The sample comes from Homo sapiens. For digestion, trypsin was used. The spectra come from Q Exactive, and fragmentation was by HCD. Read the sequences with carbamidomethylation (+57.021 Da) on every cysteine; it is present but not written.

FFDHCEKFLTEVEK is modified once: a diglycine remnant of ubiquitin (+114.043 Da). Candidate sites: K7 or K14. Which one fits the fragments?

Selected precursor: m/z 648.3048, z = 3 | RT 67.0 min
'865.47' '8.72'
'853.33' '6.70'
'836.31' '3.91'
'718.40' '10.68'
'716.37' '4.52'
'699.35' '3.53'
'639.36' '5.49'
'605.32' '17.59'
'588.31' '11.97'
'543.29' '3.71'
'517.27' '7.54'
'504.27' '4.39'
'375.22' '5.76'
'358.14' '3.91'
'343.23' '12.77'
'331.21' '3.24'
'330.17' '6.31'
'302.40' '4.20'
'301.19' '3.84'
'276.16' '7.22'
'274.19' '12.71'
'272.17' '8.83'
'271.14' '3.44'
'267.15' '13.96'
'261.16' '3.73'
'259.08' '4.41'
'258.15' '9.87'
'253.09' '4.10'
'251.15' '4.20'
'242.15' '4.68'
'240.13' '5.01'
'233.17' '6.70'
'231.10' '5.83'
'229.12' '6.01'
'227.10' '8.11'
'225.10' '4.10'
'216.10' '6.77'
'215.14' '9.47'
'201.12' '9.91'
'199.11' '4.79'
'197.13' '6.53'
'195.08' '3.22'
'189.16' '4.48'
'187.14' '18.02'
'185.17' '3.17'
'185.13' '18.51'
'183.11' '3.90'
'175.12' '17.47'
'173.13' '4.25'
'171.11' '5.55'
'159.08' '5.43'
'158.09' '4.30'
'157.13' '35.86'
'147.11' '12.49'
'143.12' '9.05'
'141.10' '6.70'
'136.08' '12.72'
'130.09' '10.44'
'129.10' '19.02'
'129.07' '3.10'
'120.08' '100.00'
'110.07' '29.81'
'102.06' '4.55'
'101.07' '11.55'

The modification is on K7: FFDHCEK(+114.04)FLTEVEK. Judged by y1 at 147.11, y5 at 605.32 and y6 at 718.40, the fit is to K7 and not to K14.

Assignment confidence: 99%
Annotation: 102.06 = imm(E), 110.07 = imm(H), 120.08 = imm(F), 129.10 = y1-H2O, 130.09 = y1-NH3, 147.11 = y1, 258.15 = y2-H2O, 267.15 = a2, 276.16 = y2, 330.17 = TEV internal, 375.22 = y3, 504.27 = y4, 605.32 = y5, 718.40 = y6, 836.31 = b6, 865.47 = y7